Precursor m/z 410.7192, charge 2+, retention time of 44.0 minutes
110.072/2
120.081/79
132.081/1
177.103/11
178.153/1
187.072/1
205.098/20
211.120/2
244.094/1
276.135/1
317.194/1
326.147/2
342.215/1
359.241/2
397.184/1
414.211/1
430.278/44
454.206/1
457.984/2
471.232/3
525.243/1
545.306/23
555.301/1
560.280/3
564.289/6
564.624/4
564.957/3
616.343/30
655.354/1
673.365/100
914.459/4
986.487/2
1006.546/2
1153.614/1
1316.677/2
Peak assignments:
ion	m/z
y3 +RAL	359.241
y4 +A	430.278
y5 +D	545.306
y6 +A	616.343
y7 +G	673.365
b2 +FG	205.098
b3 +A	276.135
y3-NH3	342.215
y7-H2O	655.354
a2	177.103
int AD	187.072
int GAD	244.094
int ADAR	414.211
imm(F)	120.081
Proposed peptide: FGADARAL
Reliability: 99%
Monoisotopic mass: 819.4239 Da | Precursor mass error: -0.1 ppm | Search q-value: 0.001 | From protein: 60 kDa heat shock protein, mitochondrial (HSPD1, P10809) | Observed mass: 819.424 Da | Order taken from the database: R6-L8

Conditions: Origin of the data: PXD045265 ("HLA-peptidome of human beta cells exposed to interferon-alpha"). Species: Homo sapiens. Protease digestion: not performed. Which instrument? Q Exactive HF.